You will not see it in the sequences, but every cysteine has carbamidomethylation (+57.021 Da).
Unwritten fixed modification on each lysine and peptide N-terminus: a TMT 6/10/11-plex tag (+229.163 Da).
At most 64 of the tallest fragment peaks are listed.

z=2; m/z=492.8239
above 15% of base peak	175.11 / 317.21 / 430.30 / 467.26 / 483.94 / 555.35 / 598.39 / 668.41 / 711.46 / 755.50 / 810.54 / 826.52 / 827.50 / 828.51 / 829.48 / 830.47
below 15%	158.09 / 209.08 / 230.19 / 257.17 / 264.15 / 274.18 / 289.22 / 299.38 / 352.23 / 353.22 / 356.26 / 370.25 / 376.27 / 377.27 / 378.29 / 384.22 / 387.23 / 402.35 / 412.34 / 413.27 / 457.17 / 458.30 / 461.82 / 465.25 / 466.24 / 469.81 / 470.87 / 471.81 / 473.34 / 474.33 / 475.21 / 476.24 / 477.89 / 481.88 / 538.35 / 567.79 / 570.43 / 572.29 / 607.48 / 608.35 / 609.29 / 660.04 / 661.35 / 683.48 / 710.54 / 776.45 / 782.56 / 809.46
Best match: SIPALVR
How sure: fair
Could also be: SLPAIVR, speculative
Leucine and isoleucine cannot be told apart here.
Neutral mass: 983.633 Da
Labelled peaks, taking the likeliest candidate:
mz,ion
158.09,y1-NH3
257.17,y2-NH3
289.22,a1
317.21,b1
370.25,y3-NH3
430.30,b2
458.30,y4
538.35,y5-NH3
555.35,y5
598.39,b4
683.48,a5
711.46,b5
810.54,b6

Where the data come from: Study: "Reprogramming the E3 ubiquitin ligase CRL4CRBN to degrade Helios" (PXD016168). Material from Homo sapiens was analysed. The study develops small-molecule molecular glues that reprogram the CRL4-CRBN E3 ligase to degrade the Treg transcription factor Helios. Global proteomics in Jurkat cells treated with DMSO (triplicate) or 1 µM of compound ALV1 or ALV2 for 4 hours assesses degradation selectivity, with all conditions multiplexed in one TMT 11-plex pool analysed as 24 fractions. Proteolysis was carried out with trypsin. Fragmentation was carried out by CID, with Orbitrap Fusion Lumos as the instrument.